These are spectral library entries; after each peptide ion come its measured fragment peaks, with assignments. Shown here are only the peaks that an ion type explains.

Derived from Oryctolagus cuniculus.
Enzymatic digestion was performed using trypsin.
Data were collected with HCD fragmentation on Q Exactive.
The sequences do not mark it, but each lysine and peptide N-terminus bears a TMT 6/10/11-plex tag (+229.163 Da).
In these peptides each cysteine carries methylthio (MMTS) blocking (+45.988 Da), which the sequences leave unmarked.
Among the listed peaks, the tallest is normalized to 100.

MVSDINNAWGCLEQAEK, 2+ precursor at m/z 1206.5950
159.09 6 Imm-W
230.17 100 intact tag
333.22 19 a1
361.21 56 b1
376.27 40 y1
432.28 10 a2
460.28 24 b2
505.32 17 y2
547.31 12 b3
576.35 20 y3
662.34 83 b4
687.39 8 y4-NH3
704.41 11 y4
747.42 5 a5
775.42 12 b5
833.45 7 y5
889.47 13 b6
946.53 5 y6
975.51 6 a7
1003.51 18 b7
1046.54 5 a8
1074.54 19 b8
1095.53 6 y7
1152.56 15 y8
1260.62 4 b9
1338.62 10 y9
1637.76 4 y12
Chance of being right: 99%

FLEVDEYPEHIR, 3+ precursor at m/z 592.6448
102.06 27 Imm-E
110.07 26 Imm-H
136.08 100 Imm-Y
158.09 4 y1-NH3
175.12 30 y1
223.16 4 int. HI-CO
230.17 19 intact tag
245.08 5 int. DE
251.15 3 int. HI
267.11 5 int. EH
288.20 7 y2
326.18 13 y5++
349.24 8 a1
364.16 10 int. PEH
377.24 29 b1
408.24 5 y3-NH3
425.26 18 y3
462.33 6 a2
477.24 3 int. PEHI
490.32 22 b2
536.29 3 y4-H2O
554.30 10 y4
619.37 40 b3
634.33 6 y5-NH3
651.36 49 y5
718.43 10 b4
814.42 7 y6
833.46 40 b5
934.50 5 a6
962.50 12 b6
Chance of being right: 99%